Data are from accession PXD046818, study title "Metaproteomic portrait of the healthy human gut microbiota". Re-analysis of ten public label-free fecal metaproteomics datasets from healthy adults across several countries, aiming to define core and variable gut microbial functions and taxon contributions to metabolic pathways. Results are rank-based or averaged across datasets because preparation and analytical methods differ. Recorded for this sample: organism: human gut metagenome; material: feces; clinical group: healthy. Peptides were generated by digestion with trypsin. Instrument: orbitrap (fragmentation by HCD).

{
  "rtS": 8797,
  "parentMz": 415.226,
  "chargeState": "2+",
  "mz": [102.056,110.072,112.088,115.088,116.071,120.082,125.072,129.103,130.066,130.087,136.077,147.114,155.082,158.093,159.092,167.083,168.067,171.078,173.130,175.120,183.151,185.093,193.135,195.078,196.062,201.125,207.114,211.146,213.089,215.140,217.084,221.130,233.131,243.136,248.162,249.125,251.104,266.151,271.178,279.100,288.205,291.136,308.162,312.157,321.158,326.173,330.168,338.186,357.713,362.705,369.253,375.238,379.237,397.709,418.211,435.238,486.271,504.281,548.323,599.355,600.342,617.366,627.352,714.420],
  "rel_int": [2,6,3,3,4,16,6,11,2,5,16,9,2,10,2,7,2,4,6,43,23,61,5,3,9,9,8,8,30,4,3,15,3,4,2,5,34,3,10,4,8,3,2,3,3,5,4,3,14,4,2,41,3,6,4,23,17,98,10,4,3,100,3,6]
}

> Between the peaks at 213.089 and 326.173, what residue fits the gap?
Gap of 113.084 observed, consistent with residue mass 113.084 for leucine or isoleucine (L/I).

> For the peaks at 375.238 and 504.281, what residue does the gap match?
Taking the difference yields 129.043, in agreement with glutamate (E), residue mass 129.043.

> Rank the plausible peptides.
DPLESLR - 99%

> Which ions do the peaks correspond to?
617.366  y5
504.281  y4
185.093  a2
175.120  y1
375.238  y3
213.089  b2
183.151  int(PL-28)
486.271  y4-18
357.713  y6^2
158.093  y1-17
271.178  y2-17
201.125  int(SL)
211.146  int(PL)
288.205  y2
714.420  y6
173.130  int(SL-28)
326.173  b3
330.168  int(LES)
599.355  y5-18
215.140  int(LE-28)
243.136  int(LE)
312.157  int(LES-18)
195.078  b2-18
600.342  y5-17
112.088  imm(R-17)
217.084  int(ES)
308.162  b3-18
102.056  imm(E)

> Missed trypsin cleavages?
None.

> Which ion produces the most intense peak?
The ion y5 gives the peak at m/z 617.366; it corresponds to the last 5 residues (LESLR), charge 1+.

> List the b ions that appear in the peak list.
b2 and b3.